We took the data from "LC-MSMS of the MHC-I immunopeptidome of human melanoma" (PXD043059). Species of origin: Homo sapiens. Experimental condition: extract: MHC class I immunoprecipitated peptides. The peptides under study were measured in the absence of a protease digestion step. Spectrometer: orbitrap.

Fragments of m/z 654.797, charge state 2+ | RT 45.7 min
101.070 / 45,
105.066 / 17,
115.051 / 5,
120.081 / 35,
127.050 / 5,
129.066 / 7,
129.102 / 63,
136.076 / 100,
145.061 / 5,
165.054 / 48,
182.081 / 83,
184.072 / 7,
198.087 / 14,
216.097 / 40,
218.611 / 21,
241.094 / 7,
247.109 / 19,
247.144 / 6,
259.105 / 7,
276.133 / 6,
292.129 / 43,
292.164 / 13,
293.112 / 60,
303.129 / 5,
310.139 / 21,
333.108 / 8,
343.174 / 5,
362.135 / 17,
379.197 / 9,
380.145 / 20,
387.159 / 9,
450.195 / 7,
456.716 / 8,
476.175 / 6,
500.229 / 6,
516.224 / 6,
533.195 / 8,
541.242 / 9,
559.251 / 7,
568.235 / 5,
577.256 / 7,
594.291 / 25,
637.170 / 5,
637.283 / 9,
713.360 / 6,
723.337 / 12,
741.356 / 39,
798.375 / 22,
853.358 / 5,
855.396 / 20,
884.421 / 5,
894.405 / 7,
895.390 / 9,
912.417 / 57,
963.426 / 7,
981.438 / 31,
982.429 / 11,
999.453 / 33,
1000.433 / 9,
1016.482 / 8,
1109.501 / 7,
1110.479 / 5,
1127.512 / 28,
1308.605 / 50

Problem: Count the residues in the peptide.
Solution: A total of 12 residues.

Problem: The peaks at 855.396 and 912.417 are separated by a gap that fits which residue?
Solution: Here the gap is 57.021, a match for glycine (G) with its residue mass of 57.021.

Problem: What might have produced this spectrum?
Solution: KYSSQFGGGSQY
Posterior probability: 0.99

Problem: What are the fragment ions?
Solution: 101.070 (imm Q); 115.051 (GG internal); 120.081 (imm F); 127.050 (GS-18 internal); 136.076 (imm Y); 145.061 (GS internal); 182.081 (y1); 198.087 (SQ-18 internal); 216.097 (SQ internal); 259.105 (GGGS internal); 276.133 (QF internal); 292.129 (y2-18); 292.164 (b2); 293.112 (y2-17); 303.129 (SSQ internal); 310.139 (y2); 379.197 (b3); 380.145 (y3-17); 450.195 (SSQF internal); 456.716 (b9^2); 500.229 (b10^2); 568.235 (y6); 577.256 (b5-17); 594.291 (b5); 713.360 (a6); 723.337 (b6-18); 741.356 (b6); 798.375 (b7); 855.396 (b8); 884.421 (a9); 894.405 (b9-18); 895.390 (b9-17); 912.417 (b9); 981.438 (b10-18); 982.429 (b10-17); 999.453 (b10); 1109.501 (b11-18); 1110.479 (b11-17); 1127.512 (b11)

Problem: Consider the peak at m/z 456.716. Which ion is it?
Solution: It is b9^2 at m/z 456.716: the first 9 residues (KYSSQFGGG), charge 2+.

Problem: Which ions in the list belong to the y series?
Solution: y1, y2 and y6.